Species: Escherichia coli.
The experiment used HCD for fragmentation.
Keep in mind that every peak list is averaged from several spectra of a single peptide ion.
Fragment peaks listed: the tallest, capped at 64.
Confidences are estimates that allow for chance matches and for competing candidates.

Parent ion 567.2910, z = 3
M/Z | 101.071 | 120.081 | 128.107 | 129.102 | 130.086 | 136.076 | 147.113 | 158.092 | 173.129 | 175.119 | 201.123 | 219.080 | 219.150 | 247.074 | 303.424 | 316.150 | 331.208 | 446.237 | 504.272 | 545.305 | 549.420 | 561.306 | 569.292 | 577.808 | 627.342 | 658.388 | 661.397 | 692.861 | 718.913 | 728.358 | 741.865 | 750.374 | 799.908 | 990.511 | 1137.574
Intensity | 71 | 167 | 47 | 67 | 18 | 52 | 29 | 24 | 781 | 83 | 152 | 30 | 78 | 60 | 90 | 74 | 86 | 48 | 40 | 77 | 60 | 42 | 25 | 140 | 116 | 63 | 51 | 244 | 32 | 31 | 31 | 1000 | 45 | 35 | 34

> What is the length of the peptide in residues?
Peptide length = 14 residues.

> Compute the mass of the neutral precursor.
Result 1698.851 Da; calc: (m/z − 1.00728) × 3.

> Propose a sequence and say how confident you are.
TVDMVFGLYRQNTR
Confidence: confident

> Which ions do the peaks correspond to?
175.119	y1
504.272	y8²⁺
577.808	y9²⁺
627.342	y10²⁺
692.861	y11²⁺
799.908	y13²⁺
201.123	b2
316.150	b3
158.092	y1-NH3
990.511	y8-NH3
1137.574	y9-NH3
569.292	y9-NH3²⁺
741.865	y12-NH3²⁺
173.129	a2
219.080	internal DM-CO
247.074	internal DM
561.306	internal LYRQ
101.071	immonium Q
120.081	immonium F
136.076	immonium Y